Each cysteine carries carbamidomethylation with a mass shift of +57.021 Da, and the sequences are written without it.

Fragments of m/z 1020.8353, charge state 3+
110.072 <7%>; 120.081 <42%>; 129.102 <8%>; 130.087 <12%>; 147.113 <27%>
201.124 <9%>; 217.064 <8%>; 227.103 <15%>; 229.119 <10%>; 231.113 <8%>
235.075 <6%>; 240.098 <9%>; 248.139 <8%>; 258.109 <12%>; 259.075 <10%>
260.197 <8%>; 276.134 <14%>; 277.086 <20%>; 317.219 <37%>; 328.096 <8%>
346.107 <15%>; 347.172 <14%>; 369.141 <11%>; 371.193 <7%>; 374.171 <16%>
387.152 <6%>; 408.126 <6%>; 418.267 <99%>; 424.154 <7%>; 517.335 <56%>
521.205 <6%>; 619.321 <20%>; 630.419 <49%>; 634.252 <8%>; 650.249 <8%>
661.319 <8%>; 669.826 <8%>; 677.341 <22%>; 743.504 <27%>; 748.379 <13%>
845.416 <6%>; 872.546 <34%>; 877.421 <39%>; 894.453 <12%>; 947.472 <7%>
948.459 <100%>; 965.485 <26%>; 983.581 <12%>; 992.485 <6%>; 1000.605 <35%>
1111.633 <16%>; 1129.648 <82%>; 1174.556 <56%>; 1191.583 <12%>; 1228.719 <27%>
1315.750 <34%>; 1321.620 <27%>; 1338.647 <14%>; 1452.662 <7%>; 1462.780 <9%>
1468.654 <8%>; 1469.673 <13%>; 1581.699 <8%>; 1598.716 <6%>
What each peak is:
  147.113 y1 +K
  260.197 y2 +I
  317.219 y3 +G
  418.267 y4 +T
  517.335 y5 +V
  630.419 y6 +L
  743.504 y7 +I
  872.546 y8 +E
  1000.605 y9 +Q
  1129.648 y10 +E
  1228.719 y11 +V
  1315.750 y12 +S
  1462.780 y13 +M(ox)
  276.134 b2 +QF
  347.172 b3 +A
  894.453 b8
  965.485 b9 +A
  1191.583 b11 +PE
  1338.647 b12 +F
  669.826 b12²⁺
  129.102 y1-H2O
  130.087 y1-NH3
  201.124 y4-NH3²⁺
  983.581 y9-NH3
  1111.633 y10-H2O
  677.341 b6-NH3
  748.379 b7-NH3
  877.421 b8-NH3
  947.472 b9-H2O
  948.459 b9-NH3
  1174.556 b11-NH3
  1321.620 b12-NH3
  661.319 b12-NH3²⁺
  1452.662 b13-NH3
  1581.699 b14-NH3
  248.139 a2
  217.064 int(M(ox)S-H2O)
  227.103 int(PE)
  229.119 int(VE)
  235.075 int(M(ox)S)
  240.098 int(EQ-H2O)
  258.109 int(EQ)
  259.075 int(EM(ox)-H2O)
  277.086 int(EM(ox))
  369.141 int(EQE-H2O)
  371.193 int(QEI)
  374.171 int(PEF)
  387.152 int(EQE)
  408.126 int(MEM(ox))
  619.321 int(PIHAEA)
  634.252 int(PEFME)
  110.072 H immonium
  120.081 F immonium
Suggested sequence: QFAPIHAEAPEFMEM(ox)SVEQEILVTGIK (very strong, 98%)
Chemical formula: C137H214N32O43S2 | Precursor mass error: -4.7 ppm | Matched intensity: 93% | Backbone bonds with an ion: 19 of 26 | Protein: ATP synthase F(1) complex subunit beta, mitochondrial (ATP5F1B, P06576) | Protein positions: 162-188 | Observed mass: 3059.484 Da | Order not fixed by the main ion series: Q1-F2, P4-E8, P10-E11, M13-E14

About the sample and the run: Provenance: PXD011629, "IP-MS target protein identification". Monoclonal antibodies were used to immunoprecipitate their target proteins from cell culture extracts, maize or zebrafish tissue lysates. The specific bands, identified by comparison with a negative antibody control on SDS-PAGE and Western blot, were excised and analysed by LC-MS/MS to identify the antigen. The sample: material: SDS-PAGE gel band of immunoprecipitate; treatment: immunoprecipitation with monoclonal antibody; extract: antibody pull-down, in-gel digest. Cleaved with trypsin. For these spectra the fragmentation method was HCD.